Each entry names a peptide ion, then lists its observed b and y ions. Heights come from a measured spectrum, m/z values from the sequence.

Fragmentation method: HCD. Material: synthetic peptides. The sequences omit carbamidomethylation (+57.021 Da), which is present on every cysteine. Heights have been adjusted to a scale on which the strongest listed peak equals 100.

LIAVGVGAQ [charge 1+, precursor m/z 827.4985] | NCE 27
454.302 -> I=100 [b(5)]
298.213 -> I=85 [b(3)]
431.225 -> I=67 [y(5)]
553.371 -> I=62 [b(6)]
530.293 -> I=58 [y(6)]
681.429 -> I=45 [b(8)]
610.392 -> I=31 [b(7)]
601.330 -> I=31 [y(7)]
227.175 -> I=27 [b(2)]
374.203 -> I=26 [y(4)]
397.281 -> I=24 [b(4)]
275.135 -> I=21 [y(3)]
147.076 -> I=13 [y(1)]
218.114 -> I=7 [y(2)]

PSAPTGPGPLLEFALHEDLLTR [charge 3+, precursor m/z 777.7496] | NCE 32
1038.560 -> I=100 [y(19)^2]
910.999 -> I=74 [y(16)^2]
939.510 -> I=72 [y(17)^2]
883.463 -> I=59 [y(7)]
256.129 -> I=49 [b(3)]
175.119 -> I=47 [y(1)]
996.547 -> I=43 [y(8)]
990.033 -> I=34 [y(18)^2]
1343.695 -> I=33 [y(11)]
1067.584 -> I=31 [y(9)]
862.473 -> I=28 [y(15)^2]
833.962 -> I=28 [y(14)^2]
1214.653 -> I=27 [y(10)]
442.235 -> I=23 [y(7)^2]
185.092 -> I=22 [b(2)]
502.335 -> I=20 [y(4)]
1117.589 -> I=19 [b(12)]
1117.594 -> I=19 [y(21)^2]
1074.078 -> I=17 [y(20)^2]
617.362 -> I=15 [y(5)]

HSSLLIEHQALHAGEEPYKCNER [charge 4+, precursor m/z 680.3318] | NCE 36
966.446 -> I=100 [y(7)]
225.098 -> I=54 [b(2)]
578.235 -> I=36 [y(4)]
869.393 -> I=35 [y(6)]
837.389 -> I=35 [y(14)^2]
175.119 -> I=34 [y(1)]
1281.553 -> I=32 [y(10)]
523.275 -> I=20 [b(9)^2]
801.870 -> I=20 [y(13)^2]
676.799 -> I=19 [y(11)^2]
483.727 -> I=18 [y(7)^2]
706.330 -> I=18 [y(5)]
780.425 -> I=18 [b(7)]
558.793 -> I=17 [b(10)^2]
901.418 -> I=16 [y(15)^2]
765.371 -> I=16 [y(19)^3]
745.328 -> I=15 [y(12)^2]
538.298 -> I=15 [b(5)]
1095.489 -> I=14 [y(8)]
969.947 -> I=13 [y(16)^2]
459.246 -> I=13 [b(8)^2]

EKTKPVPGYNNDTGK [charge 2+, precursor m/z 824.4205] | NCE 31
965.432 -> I=100 [y(9)]
1161.553 -> I=72 [y(11)]
359.193 -> I=25 [b(3)]
683.409 -> I=23 [b(6)]
305.182 -> I=22 [y(3)]
487.287 -> I=17 [b(4)]
258.145 -> I=17 [b(2)]
204.134 -> I=9 [y(2)]
645.328 -> I=9 [y(12)^2]
695.852 -> I=7 [y(13)^2]
648.295 -> I=7 [y(6)]
1343.659 -> I=7 [b(12)]
1064.501 -> I=6 [y(10)]
483.220 -> I=6 [y(9)^2]
759.899 -> I=5 [y(14)^2]
1289.648 -> I=5 [y(12)]
534.252 -> I=4 [y(5)]
811.358 -> I=4 [y(7)]
868.380 -> I=4 [y(8)]
147.113 -> I=4 [y(1)]
1390.696 -> I=3 [y(13)]
420.209 -> I=3 [y(4)]
751.368 -> I=3 [b(14)^2]
1000.546 -> I=2 [b(9)]
1501.728 -> I=2 [b(14)]
581.280 -> I=2 [y(11)^2]
584.340 -> I=2 [b(5)]
1444.707 -> I=2 [b(13)]
672.333 -> I=1 [b(12)^2]
1114.589 -> I=1 [b(10)]

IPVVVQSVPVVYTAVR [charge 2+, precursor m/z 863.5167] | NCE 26
904.525 -> I=100 [y(8)]
1218.684 -> I=52 [y(11)]
1090.625 -> I=46 [y(10)]
1317.753 -> I=40 [y(12)]
409.281 -> I=35 [b(4)]
310.213 -> I=27 [b(3)]
508.349 -> I=26 [b(5)]
807.472 -> I=21 [y(7)]
1003.594 -> I=20 [y(9)]
1416.821 -> I=18 [y(13)]
211.144 -> I=18 [b(2)]
806.975 -> I=18 [y(15)^2]
636.408 -> I=17 [b(6)]
822.508 -> I=11 [b(8)]
723.440 -> I=9 [b(7)]
1515.889 -> I=7 [y(14)]
609.336 -> I=5 [y(5)]
175.119 -> I=4 [y(1)]
446.272 -> I=3 [y(4)]
708.404 -> I=3 [y(6)]

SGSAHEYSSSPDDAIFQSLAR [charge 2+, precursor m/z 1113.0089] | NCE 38
569.231 -> I=100 [b(6)]
905.520 -> I=98 [y(8)]
440.189 -> I=89 [b(5)]
1020.547 -> I=50 [y(9)]
1232.627 -> I=47 [y(11)]
1493.723 -> I=37 [y(14)]
175.119 -> I=36 [y(1)]
1656.786 -> I=30 [y(15)]
721.399 -> I=27 [y(6)]
1406.691 -> I=24 [y(13)]
732.295 -> I=23 [b(7)]
446.272 -> I=21 [y(4)]
1319.659 -> I=20 [y(12)]
574.331 -> I=17 [y(5)]
232.093 -> I=13 [b(3)]
819.327 -> I=11 [b(8)]
246.156 -> I=10 [y(2)]
834.483 -> I=10 [y(7)]
359.240 -> I=10 [y(3)]
1785.829 -> I=9 [y(16)]
1135.574 -> I=5 [y(10)]
993.391 -> I=5 [b(10)]
303.130 -> I=3 [b(4)]
145.061 -> I=3 [b(2)]
906.359 -> I=2 [b(9)]
696.271 -> I=2 [b(14)^2]
1391.535 -> I=2 [b(14)]
1504.619 -> I=2 [b(15)]

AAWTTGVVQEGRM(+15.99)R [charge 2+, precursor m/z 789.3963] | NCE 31
175.119 -> I=100 [y(1)]
535.277 -> I=77 [y(4)]
329.161 -> I=75 [b(3)]
687.346 -> I=69 [b(7)]
718.359 -> I=61 [y(12)^2]
430.208 -> I=45 [b(4)]
1256.638 -> I=38 [b(12)]
891.447 -> I=34 [y(7)]
625.320 -> I=33 [y(11)^2]
588.278 -> I=32 [b(6)]
1043.516 -> I=27 [b(10)]
322.154 -> I=26 [y(2)]
1148.584 -> I=25 [y(10)]
753.878 -> I=24 [y(13)^2]
1403.674 -> I=22 [b(13)]
574.796 -> I=22 [y(10)^2]
1047.536 -> I=20 [y(9)]
792.378 -> I=17 [y(6)]
1249.632 -> I=16 [y(11)]
524.272 -> I=15 [y(9)^2]
786.414 -> I=15 [b(8)]
446.227 -> I=14 [y(7)^2]
1100.537 -> I=13 [b(11)]
664.320 -> I=12 [y(5)]

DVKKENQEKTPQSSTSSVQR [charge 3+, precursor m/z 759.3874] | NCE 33
1076.533 -> I=100 [y(10)]
538.770 -> I=100 [y(10)^2]
851.422 -> I=62 [y(8)]
600.815 -> I=48 [b(10)^2]
838.914 -> I=31 [y(15)^2]
764.390 -> I=30 [y(7)]
967.482 -> I=29 [y(17)^2]
903.435 -> I=25 [y(16)^2]
550.291 -> I=21 [b(9)^2]
589.294 -> I=20 [y(11)^2]
1177.581 -> I=19 [y(11)]
677.358 -> I=18 [y(6)]
979.480 -> I=17 [y(9)]
576.310 -> I=15 [y(5)]
1200.622 -> I=13 [b(10)]
175.119 -> I=11 [y(1)]
713.370 -> I=11 [b(12)^2]
1099.574 -> I=10 [b(9)]
1031.530 -> I=10 [y(18)^2]
894.442 -> I=10 [b(16)^2]
971.479 -> I=9 [b(8)]
600.335 -> I=9 [b(5)]
842.437 -> I=8 [b(7)]
653.341 -> I=7 [y(12)^2]
489.278 -> I=7 [y(4)]
937.958 -> I=6 [b(17)^2]
649.341 -> I=5 [b(11)^2]
471.293 -> I=5 [b(4)]
714.378 -> I=5 [b(6)]
215.103 -> I=5 [b(2)]
303.178 -> I=4 [y(2)]
756.886 -> I=3 [b(13)^2]
717.863 -> I=3 [y(13)^2]
490.244 -> I=3 [y(9)^2]
987.492 -> I=2 [b(18)^2]
402.246 -> I=2 [y(3)]
343.198 -> I=2 [b(3)]

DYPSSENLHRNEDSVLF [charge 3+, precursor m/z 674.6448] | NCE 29
166.086 -> I=100 [y(1)]
872.418 -> I=74 [y(15)^2]
822.848 -> I=44 [b(14)^2]
279.170 -> I=43 [y(2)]
279.098 -> I=22 [b(2)]
779.332 -> I=17 [b(13)^2]
928.924 -> I=9 [b(16)^2]
721.818 -> I=8 [b(12)^2]
1116.543 -> I=5 [y(9)]
979.484 -> I=5 [y(8)]
657.297 -> I=2 [b(11)^2]

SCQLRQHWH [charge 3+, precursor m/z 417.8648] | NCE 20
502.762 -> I=100 [y(7)^2]
582.778 -> I=40 [y(8)^2]
156.077 -> I=26 [y(1)]
438.733 -> I=23 [y(6)^2]
248.070 -> I=20 [b(2)]
382.191 -> I=11 [y(5)^2]
342.156 -> I=8 [y(2)]
455.719 -> I=5 [b(7)^2]
323.160 -> I=5 [b(5)^2]
387.190 -> I=3 [b(6)^2]
376.129 -> I=3 [b(3)]
479.215 -> I=3 [y(3)]
910.431 -> I=3 [b(7)]
607.274 -> I=3 [y(4)]
773.372 -> I=2 [b(6)]

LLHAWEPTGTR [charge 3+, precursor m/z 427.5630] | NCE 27
531.289 -> I=100 [y(5)]
266.148 -> I=66 [y(5)^2]
434.236 -> I=58 [y(4)]
333.188 -> I=45 [y(3)]
621.351 -> I=31 [b(5)]
750.393 -> I=29 [b(6)]
364.234 -> I=22 [b(3)]
435.271 -> I=19 [b(4)]
311.179 -> I=12 [b(5)^2]
375.700 -> I=9 [b(6)^2]
175.119 -> I=6 [y(1)]
424.227 -> I=4 [b(7)^2]
227.175 -> I=3 [b(2)]
276.167 -> I=3 [y(2)]
527.757 -> I=3 [y(9)^2]
660.331 -> I=2 [y(6)]
846.410 -> I=1 [y(7)]
474.751 -> I=1 [b(8)^2]
584.299 -> I=1 [y(10)^2]
917.448 -> I=1 [y(8)]
217.622 -> I=1 [y(4)^2]

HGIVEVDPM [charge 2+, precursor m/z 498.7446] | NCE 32
247.111 -> I=100 [y(2)]
750.378 -> I=44 [b(7)]
536.283 -> I=25 [b(5)]
308.172 -> I=23 [b(3)]
195.088 -> I=20 [b(2)]
407.240 -> I=18 [b(4)]
635.351 -> I=11 [b(6)]
362.138 -> I=5 [y(3)]
150.058 -> I=3 [y(1)]

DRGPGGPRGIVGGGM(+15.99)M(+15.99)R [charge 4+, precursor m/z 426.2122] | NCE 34
482.260 -> I=100 [b(10)^2]
425.718 -> I=39 [b(9)^2]
426.213 -> I=36 [y(13)^3]
175.119 -> I=19 [y(1)]
560.305 -> I=18 [b(12)^2]
531.794 -> I=15 [b(11)^2]
640.254 -> I=11 [y(6)]
292.120 -> I=11 [y(5)^2]
397.207 -> I=10 [b(8)^2]
263.609 -> I=9 [y(4)^2]
322.154 -> I=9 [y(2)]
617.326 -> I=7 [b(14)^2]
588.815 -> I=7 [b(13)^2]
526.211 -> I=6 [y(4)]
469.190 -> I=5 [y(3)]
583.233 -> I=5 [y(5)]
235.099 -> I=5 [y(3)^2]
320.631 -> I=4 [y(6)^2]
272.135 -> I=3 [b(2)]
329.157 -> I=3 [b(3)]
540.253 -> I=2 [b(6)]
270.630 -> I=2 [b(6)^2]
407.206 -> I=1 [y(12)^3]
242.119 -> I=1 [b(5)^2]
161.581 -> I=1 [y(2)^2]
321.842 -> I=1 [b(10)^3]